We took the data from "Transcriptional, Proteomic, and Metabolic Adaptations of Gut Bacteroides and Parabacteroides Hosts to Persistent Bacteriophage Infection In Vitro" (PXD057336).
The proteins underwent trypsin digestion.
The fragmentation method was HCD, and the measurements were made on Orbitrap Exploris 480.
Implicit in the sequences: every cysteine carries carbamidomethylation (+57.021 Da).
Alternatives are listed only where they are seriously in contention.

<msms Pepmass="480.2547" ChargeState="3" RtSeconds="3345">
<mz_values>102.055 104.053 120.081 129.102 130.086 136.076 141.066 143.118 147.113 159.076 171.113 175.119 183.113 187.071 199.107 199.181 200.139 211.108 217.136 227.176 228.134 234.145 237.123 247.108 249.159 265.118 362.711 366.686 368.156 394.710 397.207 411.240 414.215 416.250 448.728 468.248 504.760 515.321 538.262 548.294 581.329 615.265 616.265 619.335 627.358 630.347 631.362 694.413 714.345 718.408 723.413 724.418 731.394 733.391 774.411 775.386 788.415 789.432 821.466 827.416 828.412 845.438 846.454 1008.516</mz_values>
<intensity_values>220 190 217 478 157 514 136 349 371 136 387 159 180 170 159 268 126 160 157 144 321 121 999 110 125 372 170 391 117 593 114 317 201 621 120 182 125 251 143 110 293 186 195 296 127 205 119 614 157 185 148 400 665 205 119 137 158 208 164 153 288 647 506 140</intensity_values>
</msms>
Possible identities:
1) SHELAPGTLLTDGK	weak, 60%
2) another sequence or form	weak, 40%
Precursor neutral mass: 1437.742 Da
Peak identities: Imm-E (102.055), y1-H2O (129.102), y1-NH3 (130.086), y1 (147.113), b5 (538.262), b8-H2O (775.386)